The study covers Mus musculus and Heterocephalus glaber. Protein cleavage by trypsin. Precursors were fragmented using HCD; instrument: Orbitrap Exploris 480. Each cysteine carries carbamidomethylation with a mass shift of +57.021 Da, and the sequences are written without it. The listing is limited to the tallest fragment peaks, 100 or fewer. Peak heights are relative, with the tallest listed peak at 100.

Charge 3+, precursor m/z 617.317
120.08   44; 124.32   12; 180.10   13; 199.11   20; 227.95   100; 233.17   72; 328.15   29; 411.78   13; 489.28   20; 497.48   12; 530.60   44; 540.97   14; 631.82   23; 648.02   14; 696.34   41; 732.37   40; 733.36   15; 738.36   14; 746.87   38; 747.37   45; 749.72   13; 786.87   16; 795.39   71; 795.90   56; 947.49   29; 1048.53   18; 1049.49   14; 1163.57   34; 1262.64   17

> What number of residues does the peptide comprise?
A total of 16 residues.

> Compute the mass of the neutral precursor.
Neutral mass: 1848.929 Da; formula: (m/z − 1.00728) × 3.

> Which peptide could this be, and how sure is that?
FIPTEVDTSKNEVSQR
Confidence: 0.99
Alternative assignments: none close

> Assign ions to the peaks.
489.28 → y4+
732.37 → y6+ +NE
947.49 → y8+ +SK
1048.53 → y9+ +T
1163.57 → y10+ +D
1262.64 → y11+ +V
631.82 → y11++
696.34 → y12++ +E
746.87 → y13++ +T
795.39 → y14++ +P
530.60 → y14+++
738.36 → y13-NH3++
786.87 → y14-NH3++
233.17 → a2+
199.11 → internal-PT
328.15 → internal-PTE
120.08 → F immonium
747.37 → y13++ iso1